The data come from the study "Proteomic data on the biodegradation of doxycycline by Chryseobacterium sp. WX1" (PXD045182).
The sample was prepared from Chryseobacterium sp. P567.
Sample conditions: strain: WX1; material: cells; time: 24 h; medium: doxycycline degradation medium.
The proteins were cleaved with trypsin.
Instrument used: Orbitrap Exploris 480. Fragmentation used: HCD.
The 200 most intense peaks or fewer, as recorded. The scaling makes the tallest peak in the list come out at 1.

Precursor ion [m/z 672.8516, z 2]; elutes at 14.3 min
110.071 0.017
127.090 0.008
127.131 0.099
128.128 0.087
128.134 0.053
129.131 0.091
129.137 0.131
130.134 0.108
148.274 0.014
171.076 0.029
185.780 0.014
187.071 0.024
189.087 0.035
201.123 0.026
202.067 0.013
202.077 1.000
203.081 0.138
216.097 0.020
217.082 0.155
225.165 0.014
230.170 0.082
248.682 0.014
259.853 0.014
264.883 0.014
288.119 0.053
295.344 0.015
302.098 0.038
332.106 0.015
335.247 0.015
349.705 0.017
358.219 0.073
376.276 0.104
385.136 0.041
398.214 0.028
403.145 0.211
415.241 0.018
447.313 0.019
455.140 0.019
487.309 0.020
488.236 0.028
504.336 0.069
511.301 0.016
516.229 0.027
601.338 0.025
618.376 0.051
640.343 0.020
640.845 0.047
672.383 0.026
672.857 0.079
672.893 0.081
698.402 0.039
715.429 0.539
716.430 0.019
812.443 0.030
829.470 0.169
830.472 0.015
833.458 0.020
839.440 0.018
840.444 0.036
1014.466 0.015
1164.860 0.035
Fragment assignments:
127.131,tag reporter
128.128,tag reporter
128.134,tag reporter
129.131,tag reporter
129.137,tag reporter
130.134,tag reporter
187.071,internal-DA
189.087,a2
217.082,b2
230.170,cleaved tag
288.119,b3
302.098,internal-DAD
376.276,y1
385.136,b4-H2O
403.145,b4
415.241,y5²⁺
487.309,y2-NH3
488.236,a5
504.336,y2
516.229,b5
618.376,y3
698.402,y4-NH3
715.429,y4
716.430,y4 isotope
812.443,y5-NH3
829.470,y5
830.472,y5 isotope
Possible peptides:
1. TDADINPNQK(tmt) | 0.99
PTMs: a TMT 6/10/11-plex tag on K10
Formula: C53[13C]4H94N15[15N]O21
Calculated monoisotopic mass: 1343.6884 Da
Mass error: +0.2 ppm
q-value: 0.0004
Precursor neutral mass: 1343.689 Da
Stretches of unproven order: T1-D2